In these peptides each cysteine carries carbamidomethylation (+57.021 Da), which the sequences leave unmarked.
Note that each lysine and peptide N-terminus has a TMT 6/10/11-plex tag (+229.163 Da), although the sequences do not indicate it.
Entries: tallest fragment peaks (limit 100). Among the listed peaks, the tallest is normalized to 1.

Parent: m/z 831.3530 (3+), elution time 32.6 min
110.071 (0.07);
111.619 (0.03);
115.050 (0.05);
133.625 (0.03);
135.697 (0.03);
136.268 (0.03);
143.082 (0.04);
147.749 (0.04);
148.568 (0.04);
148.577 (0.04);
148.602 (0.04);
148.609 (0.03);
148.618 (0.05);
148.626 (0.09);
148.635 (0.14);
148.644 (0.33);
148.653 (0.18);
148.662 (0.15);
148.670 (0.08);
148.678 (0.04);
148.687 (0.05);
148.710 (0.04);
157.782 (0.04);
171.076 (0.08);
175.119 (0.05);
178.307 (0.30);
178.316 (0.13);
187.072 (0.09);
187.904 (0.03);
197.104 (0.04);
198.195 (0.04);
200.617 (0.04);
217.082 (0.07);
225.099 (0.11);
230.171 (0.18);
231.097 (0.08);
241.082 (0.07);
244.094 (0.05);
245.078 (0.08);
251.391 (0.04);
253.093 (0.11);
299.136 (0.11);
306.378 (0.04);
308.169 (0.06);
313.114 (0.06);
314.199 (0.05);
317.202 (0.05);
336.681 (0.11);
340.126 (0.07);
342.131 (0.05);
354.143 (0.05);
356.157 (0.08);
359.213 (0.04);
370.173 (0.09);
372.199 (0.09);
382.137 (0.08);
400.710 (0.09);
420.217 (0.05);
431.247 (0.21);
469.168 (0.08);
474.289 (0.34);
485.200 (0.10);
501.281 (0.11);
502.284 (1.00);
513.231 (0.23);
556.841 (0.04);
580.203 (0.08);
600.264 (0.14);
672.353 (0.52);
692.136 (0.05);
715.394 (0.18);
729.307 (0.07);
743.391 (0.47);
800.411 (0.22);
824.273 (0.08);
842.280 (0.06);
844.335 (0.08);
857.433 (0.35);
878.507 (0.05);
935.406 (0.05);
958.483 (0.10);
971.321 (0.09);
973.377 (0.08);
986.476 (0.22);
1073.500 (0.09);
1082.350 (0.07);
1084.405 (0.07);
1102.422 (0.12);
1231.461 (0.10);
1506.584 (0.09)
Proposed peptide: SGGAP[Oxidation]GAGGESSTEEEDESHDEL
Certainty: 75%
Also possible: anything else, probability 25%
Peak assignments: 110.071: immonium H, 115.050: GG internal, 143.082: P[Oxidation]G-CO internal, 171.076: P[Oxidation]G internal, 187.072: GE internal, 197.104: SH-CO internal, 217.082: ES internal, 225.099: SH internal, 230.171: intact tag, 231.097: TE internal, 244.094: GGE internal, 245.078: ED internal, 253.093: HD internal, 299.136: GGAP[Oxidation] internal, 317.202: b1, 340.126: SHD internal, 354.143: ESH internal, 356.157: P[Oxidation]GAGG internal, 382.137: HDE internal, 431.247: b3, 469.168: DESH internal, 474.289: a4, 485.200: P[Oxidation]GAGGE internal, 502.284: b4, 513.231: y4, 600.264: y5, 672.353: b6, 715.394: a7, 729.307: y6, 743.391: b7, 800.411: b8, 844.335: y7, 857.433: b9, 958.483: a10, 973.377: y8, 986.476: b10, 1073.500: b11, 1084.405: y9-H2O, 1102.422: y9, 1231.461: y10, 1506.584: y13

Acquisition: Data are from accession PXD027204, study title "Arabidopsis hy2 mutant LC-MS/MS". The sample was obtained from Arabidopsis thaliana. Sample conditions: strain: Col-4; material: seedlings; genotype: wild type; medium: half-strength Murashige and Skoog, 1% sucrose, agar; fraction: 5. For digestion, trypsin was used. Spectra were acquired by HCD fragmentation; the instrument was Orbitrap Fusion Lumos.